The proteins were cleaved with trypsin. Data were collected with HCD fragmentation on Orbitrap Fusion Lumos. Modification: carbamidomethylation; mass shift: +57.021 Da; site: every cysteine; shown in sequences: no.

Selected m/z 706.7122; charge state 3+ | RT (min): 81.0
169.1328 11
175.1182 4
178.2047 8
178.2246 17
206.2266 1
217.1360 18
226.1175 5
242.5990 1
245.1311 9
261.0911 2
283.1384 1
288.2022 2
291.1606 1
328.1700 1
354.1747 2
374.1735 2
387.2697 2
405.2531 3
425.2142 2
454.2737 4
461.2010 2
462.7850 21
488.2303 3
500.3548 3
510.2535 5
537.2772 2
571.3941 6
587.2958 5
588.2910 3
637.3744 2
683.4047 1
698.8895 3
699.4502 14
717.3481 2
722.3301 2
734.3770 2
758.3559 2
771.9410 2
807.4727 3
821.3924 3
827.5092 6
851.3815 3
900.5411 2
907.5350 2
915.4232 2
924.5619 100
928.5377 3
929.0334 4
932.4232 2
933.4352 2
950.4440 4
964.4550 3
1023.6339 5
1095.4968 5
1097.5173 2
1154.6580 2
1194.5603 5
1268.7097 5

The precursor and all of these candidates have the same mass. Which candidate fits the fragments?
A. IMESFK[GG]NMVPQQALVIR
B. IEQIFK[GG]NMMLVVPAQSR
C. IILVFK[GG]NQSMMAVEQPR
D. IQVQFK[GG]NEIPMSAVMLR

IMESFK[GG]NMVPQQALVIR, option A. Number of matched b and y ions: 18 for A, 1 for B, 1 for C and 2 for D.

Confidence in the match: confident
What each peak is: [(175.1182, "y1"), (288.2022, "y2"), (387.2697, "y3"), (500.3548, "y4"), (571.3941, "y5"), (699.4502, "y6"), (827.5092, "y7"), (924.5619, "y8"), (462.7850, "y8^2"), (1023.6339, "y9"), (1154.6580, "y10"), (1268.7097, "y11"), (245.1311, "b2"), (374.1735, "b3"), (461.2010, "b4"), (964.4550, "b7"), (1095.4968, "b8"), (1194.5603, "b9"), (907.5350, "y8-NH3"), (454.2737, "y8-NH3^2"), (217.1360, "a2"), (226.1175, "internal PQ"), (261.0911, "internal ME"), (328.1700, "internal MVP"), (354.1747, "internal PQQ"), (425.2142, "internal PQQA"), (488.2303, "internal K[GG]NM"), (587.2958, "internal K[GG]NMV")]